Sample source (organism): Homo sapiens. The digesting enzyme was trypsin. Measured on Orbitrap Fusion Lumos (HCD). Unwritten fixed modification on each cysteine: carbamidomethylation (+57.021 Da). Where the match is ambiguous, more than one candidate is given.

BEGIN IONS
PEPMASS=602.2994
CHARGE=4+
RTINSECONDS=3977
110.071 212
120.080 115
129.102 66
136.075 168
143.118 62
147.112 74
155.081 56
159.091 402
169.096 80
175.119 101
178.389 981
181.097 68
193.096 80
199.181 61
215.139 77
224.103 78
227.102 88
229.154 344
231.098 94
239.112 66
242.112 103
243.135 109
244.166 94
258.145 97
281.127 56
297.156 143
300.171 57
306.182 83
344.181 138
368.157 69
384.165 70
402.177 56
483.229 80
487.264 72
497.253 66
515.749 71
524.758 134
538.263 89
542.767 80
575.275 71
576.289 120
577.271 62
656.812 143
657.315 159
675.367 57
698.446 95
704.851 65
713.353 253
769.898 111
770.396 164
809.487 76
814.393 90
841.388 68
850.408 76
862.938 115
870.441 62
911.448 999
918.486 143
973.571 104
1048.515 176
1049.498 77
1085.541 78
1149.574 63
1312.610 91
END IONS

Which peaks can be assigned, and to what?
175.119 y_1+, 576.289 y_4+, 713.353 y_5+, 814.393 y_6+, 911.448 y_7+, 1048.515 y_8+, 524.758 y_8++, 1149.574 y_9+, 575.275 y_9++, 1312.610 y_10+, 656.812 y_10++, 769.898 y_12++, 862.938 y_13++, 242.112 b_3+, 483.229 b_6+, 515.749 y_8-H2O++, 704.851 y_11-NH3++, 224.103 b_3-H2O+, 281.127 b_4-H2O+, 368.157 b_5-H2O+, 155.081 int(GP), 169.096 int(PA), 239.112 int(TH), 297.156 int(PAQ), 300.171 int(WL), 384.165 int(YTH-H2O), 402.177 int(YTH), 538.263 int(PGSPAQ), 110.071 imm. H, 136.075 imm. Y, 159.091 imm. W, 657.315 y_10++ iso1, 770.396 y_12++ iso1

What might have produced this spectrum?
SGPGSPAQWLLYTHPTHSWQR
Probability: 99%

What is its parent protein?
Sialidase-2 (NEU2, Q9Y3R4), residues 284 to 304.

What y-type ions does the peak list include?
y1, y4, y5, y6, y7, y8, y9, y10, y12 and y13.